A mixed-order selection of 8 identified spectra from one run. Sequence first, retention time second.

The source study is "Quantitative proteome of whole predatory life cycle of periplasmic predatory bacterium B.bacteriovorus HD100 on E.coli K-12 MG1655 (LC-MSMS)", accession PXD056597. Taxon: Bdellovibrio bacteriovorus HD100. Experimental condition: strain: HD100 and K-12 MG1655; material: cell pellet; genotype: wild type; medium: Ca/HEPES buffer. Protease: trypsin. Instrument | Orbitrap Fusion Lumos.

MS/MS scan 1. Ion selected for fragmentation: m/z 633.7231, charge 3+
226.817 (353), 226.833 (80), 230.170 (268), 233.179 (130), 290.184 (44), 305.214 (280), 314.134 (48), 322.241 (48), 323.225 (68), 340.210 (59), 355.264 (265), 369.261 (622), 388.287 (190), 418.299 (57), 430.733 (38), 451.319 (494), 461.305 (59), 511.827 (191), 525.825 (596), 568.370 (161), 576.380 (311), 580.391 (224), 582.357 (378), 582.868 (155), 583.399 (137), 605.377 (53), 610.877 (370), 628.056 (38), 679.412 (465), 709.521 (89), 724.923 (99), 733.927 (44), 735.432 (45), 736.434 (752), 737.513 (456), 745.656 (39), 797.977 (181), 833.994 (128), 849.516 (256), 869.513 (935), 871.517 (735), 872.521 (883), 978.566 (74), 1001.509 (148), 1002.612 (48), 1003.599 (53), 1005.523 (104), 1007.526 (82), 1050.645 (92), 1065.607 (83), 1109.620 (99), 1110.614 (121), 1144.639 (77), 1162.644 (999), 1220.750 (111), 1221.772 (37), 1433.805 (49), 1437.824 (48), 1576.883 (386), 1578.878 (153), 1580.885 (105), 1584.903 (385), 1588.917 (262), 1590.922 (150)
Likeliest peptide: (tmtpro)-K(tmtpro)PSELGPMK(tmtpro)
P(correct): 0.99
Could also be: none found
Matched peaks: 305.214: tag ion, 314.134: internal PSE, 340.210: y3++, 369.261: b1++, 451.319: y1, 461.305: b3++, 525.825: b4++, 582.357: y2, 610.877: b6++, 679.412: y3, 709.521: a1, 724.923: b8++, 736.434: y4, 737.513: b1, 849.516: y5, 978.566: y6, 1050.645: b4, 1144.639: y8-H2O, 1162.644: y8, 1220.750: b6
Retention time: 55.2 min

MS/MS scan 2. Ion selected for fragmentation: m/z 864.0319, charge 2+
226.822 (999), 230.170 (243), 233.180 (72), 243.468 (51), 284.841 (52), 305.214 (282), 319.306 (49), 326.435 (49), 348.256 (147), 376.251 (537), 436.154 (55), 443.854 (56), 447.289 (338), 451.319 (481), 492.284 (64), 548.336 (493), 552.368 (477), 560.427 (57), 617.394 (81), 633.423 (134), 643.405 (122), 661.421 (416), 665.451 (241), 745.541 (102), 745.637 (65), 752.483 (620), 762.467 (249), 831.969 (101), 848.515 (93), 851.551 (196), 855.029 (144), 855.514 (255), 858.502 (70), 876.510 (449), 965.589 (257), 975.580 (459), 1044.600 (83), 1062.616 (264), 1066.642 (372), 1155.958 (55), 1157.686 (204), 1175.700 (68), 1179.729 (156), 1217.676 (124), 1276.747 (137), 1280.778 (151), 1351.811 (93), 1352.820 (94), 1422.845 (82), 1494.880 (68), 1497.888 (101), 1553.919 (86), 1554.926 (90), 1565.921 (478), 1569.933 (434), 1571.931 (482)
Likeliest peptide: (tmtpro)-AATITNVSLTK(tmtpro)
P(correct): 0.99
Could also be: none found
Matched peaks: 305.214: tag ion, 348.256: a1, 376.251: b1, 447.289: b2, 451.319: y1, 548.336: b3, 552.368: y2, 633.423: a4, 643.405: b4-H2O, 661.421: b4, 665.451: y3, 752.483: y4, 762.467: b5, 848.515: a6, 851.551: y5, 855.029: precursor-H2O++, 855.514: precursor-NH3++, 858.502: b6-H2O, 876.510: b6, 965.589: y6, 975.580: b7, 1044.600: b8-H2O, 1062.616: b8, 1066.642: y7, 1157.686: b9-H2O, 1175.700: b9, 1179.729: y8, 1276.747: b10, 1280.778: y9, 1351.811: y10, 1352.820: y10 iso1
Retention time: 64.3 min

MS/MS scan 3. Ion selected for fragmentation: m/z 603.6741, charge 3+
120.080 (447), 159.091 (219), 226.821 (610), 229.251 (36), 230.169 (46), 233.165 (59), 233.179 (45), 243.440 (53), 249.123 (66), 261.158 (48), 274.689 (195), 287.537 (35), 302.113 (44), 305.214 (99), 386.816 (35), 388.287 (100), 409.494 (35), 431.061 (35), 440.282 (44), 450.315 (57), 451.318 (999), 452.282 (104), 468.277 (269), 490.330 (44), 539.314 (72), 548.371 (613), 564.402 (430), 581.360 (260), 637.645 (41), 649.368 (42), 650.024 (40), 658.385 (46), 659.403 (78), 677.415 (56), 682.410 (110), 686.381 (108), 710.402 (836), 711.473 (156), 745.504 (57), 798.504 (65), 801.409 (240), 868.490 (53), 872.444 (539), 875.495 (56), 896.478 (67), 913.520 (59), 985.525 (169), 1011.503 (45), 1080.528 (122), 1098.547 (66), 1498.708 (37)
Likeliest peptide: (tmtpro)-FSFDAIFEPK(tmtpro)
P(correct): 0.99
Could also be: none found
Matched peaks: 120.080: imm F, 233.165: internal IF-CO, 261.158: internal IF, 274.689: y2++, 305.214: tag ion, 451.318: y1, 452.282: b1, 539.314: b2, 548.371: y2, 658.385: a3, 659.403: y3-H2O, 677.415: y3, 686.381: b3, 801.409: b4, 872.444: b5, 985.525: b6
Retention time: 86.0 min

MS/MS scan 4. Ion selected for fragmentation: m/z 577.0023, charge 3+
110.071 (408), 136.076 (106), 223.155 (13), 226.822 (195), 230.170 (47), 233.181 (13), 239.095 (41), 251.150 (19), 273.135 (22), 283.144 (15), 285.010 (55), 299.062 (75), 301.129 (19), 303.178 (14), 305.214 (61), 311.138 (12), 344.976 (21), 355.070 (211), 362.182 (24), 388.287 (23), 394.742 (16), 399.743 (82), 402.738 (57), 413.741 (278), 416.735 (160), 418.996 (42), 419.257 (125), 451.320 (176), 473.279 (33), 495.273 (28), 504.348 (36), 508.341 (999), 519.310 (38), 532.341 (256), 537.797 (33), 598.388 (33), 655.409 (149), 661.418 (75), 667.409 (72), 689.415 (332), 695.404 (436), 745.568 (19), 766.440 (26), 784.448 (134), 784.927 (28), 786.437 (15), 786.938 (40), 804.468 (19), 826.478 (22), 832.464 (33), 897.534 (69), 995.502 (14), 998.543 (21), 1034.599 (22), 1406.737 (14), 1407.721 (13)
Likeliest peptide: (tmtpro)-NLYHLEGFK(tmtpro)
P(correct): 0.99
Could also be: none found
Matched peaks: 110.071: imm H, 136.076: imm Y, 223.155: internal HL-CO, 251.150: internal HL, 273.135: internal YH-CO, 301.129: internal YH, 305.214: tag ion, 416.735: b4++, 419.257: b1, 451.320: y1, 473.279: b5++, 504.348: a2, 532.341: b2, 537.797: b6++, 598.388: y2, 655.409: y3, 667.409: a3, 695.404: b3, 766.440: y4-H2O, 784.448: y4, 804.468: a4, 832.464: b4, 897.534: y5, 1034.599: y6
Retention time: 67.0 min

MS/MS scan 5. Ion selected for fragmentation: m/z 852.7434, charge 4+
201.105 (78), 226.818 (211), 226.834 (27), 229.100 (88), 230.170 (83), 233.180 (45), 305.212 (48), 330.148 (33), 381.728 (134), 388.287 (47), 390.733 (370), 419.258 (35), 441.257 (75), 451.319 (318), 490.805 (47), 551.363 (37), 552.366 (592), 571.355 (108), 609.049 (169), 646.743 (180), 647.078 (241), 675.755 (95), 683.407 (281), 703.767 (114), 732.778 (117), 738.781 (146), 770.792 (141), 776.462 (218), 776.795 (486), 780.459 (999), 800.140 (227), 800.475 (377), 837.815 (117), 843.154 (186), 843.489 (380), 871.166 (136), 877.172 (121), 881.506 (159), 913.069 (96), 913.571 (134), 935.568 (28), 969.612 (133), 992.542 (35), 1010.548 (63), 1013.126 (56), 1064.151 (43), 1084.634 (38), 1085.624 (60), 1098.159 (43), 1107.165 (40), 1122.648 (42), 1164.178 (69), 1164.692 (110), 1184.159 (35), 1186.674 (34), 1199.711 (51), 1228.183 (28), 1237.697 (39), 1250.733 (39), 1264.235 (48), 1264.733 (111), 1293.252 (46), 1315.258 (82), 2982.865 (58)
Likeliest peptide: (tmtpro)-NK(tmtpro)EGK(tmtpro)LEILSTSNAETPMTK(tmtpro)
P(correct): 0.99
Could also be: none found
Matched peaks: 201.105: internal PM-CO, 229.100: internal PM, 305.212: tag ion, 330.148: internal TPM, 381.728: y4-H2O++, 390.733: y4++, 419.258: b1, 441.257: y5++, 451.319: y1, 490.805: b3++, 552.366: y2, 571.355: b7+++, 609.049: b8+++, 646.743: b9+++, 647.078: b9+++ iso1, 675.755: b10+++, 683.407: y3, 776.462: b13+++, 776.795: b13+++ iso1, 780.459: y4, 800.140: b14+++, 800.475: b14+++ iso1, 843.154: b15+++, 843.489: b15+++ iso1, 881.506: y5, 913.069: b8++, 913.571: b8++ iso1, 969.612: b9++, 992.542: y6-H2O, 1010.548: y6, 1013.126: b10++, 1098.159: b12-H2O++, 1107.165: b12++, 1164.178: b13++, 1199.711: b14++, 1264.235: b15++, 1264.733: b15++ iso1
Retention time: 66.5 min

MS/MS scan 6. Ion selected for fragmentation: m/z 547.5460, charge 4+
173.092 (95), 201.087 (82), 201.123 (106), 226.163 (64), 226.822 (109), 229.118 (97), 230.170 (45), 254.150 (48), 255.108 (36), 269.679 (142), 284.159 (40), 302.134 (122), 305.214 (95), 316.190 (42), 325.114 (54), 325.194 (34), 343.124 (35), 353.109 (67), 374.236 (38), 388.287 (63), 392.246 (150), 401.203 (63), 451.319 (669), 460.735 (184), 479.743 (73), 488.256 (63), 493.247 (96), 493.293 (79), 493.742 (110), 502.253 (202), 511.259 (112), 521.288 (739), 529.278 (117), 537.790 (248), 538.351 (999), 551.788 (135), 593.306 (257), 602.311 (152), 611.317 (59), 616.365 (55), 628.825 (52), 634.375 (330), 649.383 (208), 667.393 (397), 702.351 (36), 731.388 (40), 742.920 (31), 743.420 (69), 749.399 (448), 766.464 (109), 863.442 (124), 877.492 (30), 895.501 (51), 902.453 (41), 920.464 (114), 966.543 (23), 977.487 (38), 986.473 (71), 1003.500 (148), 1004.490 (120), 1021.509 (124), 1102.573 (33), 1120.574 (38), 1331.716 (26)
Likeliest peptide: (tmtpro)-SELDNGTVTAEVESK(tmtpro)
P(correct): 0.99
Could also be: none found
Matched peaks: 173.092: internal TA, 201.087: internal AE, 201.123: internal TV, 226.163: y1++, 229.118: internal LD, 269.679: y2++, 302.134: internal TAE, 305.214: tag ion, 325.194: y3-H2O++, 392.246: b1, 401.203: internal VTAE, 451.319: y1, 493.293: a2, 521.288: b2, 538.351: y2, 616.365: b3-H2O, 634.375: b3, 649.383: y3-H2O, 667.393: y3, 731.388: b4-H2O, 749.399: b4, 766.464: y4, 863.442: b5, 877.492: y5-H2O, 895.501: y5, 902.453: b6-H2O, 920.464: b6, 966.543: y6, 1003.500: b7-H2O, 1004.490: b7-NH3, 1021.509: b7, 1102.573: b8-H2O, 1120.574: b8
Retention time: 58.6 min

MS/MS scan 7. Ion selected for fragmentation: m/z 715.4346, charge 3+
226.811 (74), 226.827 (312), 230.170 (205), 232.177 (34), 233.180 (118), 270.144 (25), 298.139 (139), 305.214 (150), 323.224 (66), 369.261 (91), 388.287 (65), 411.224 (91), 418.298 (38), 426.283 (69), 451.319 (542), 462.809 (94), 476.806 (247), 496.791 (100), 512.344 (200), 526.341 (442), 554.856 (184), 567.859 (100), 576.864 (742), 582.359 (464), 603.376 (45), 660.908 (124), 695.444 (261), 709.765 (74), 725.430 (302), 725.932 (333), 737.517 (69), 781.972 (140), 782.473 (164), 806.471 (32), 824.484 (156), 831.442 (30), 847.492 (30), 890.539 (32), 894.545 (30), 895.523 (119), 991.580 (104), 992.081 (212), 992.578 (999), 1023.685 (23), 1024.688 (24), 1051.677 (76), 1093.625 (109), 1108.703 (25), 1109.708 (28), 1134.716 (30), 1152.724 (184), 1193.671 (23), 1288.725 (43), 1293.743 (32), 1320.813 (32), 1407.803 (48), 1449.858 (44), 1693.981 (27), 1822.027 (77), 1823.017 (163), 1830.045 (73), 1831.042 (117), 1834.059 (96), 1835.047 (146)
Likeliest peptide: (tmtpro)-K(tmtpro)GGTVTPAELMK(tmtpro)
P(correct): 0.99
Could also be: none found
Matched peaks: 270.144: internal TPA, 298.139: internal PAE, 305.214: tag ion, 369.261: b1++, 411.224: internal PAEL, 426.283: b3++, 451.319: y1, 476.806: b4++, 496.791: y6++, 526.341: b5++, 567.859: b6-H2O++, 576.864: b6++, 582.359: y2, 660.908: b8++, 695.444: y3, 709.765: precursor-NH3+++, 725.430: b9++, 725.932: b9++ iso1, 737.517: b1, 781.972: b10++, 782.473: b10++ iso1, 806.471: y4-H2O, 824.484: y4, 847.492: b11++, 895.523: y5, 992.578: y6, 1023.685: a5, 1024.688: a5 iso1, 1051.677: b5, 1093.625: y7, 1134.716: b6-H2O, 1152.724: b6, 1293.743: y9, 1320.813: b8, 1449.858: b9, 1693.981: b11
Retention time: 63.7 min

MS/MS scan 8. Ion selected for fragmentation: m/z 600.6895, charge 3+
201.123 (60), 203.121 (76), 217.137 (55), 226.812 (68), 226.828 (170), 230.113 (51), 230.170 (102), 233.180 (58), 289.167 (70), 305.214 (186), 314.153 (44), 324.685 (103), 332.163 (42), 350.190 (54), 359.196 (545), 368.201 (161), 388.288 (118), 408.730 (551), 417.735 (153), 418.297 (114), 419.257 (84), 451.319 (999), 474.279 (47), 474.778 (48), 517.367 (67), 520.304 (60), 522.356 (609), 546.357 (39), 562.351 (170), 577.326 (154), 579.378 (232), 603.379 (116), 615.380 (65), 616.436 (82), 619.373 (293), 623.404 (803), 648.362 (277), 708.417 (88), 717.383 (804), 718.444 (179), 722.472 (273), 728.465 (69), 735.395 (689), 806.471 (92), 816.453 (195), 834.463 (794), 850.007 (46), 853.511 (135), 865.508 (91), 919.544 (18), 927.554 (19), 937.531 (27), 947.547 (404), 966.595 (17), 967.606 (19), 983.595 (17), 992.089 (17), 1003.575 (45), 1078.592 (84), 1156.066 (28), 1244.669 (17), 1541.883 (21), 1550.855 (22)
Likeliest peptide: (tmtpro)-NTGASVLMVTAK(tmtpro)
P(correct): 0.99
Could also be: none found
Matched peaks: 201.123: internal VT, 230.113: internal TGA, 305.214: tag ion, 314.153: internal MVT-H2O, 332.163: internal MVT, 419.257: b1, 451.319: y1, 520.304: b2, 522.356: y2, 577.326: b3, 623.404: y3, 648.362: b4, 717.383: b5-H2O, 722.472: y4, 735.395: b5, 806.471: a6, 816.453: b6-H2O, 834.463: b6, 853.511: y5, 947.547: b7, 966.595: y6, 967.606: y6 iso1, 1078.592: b8
Retention time: 67.5 min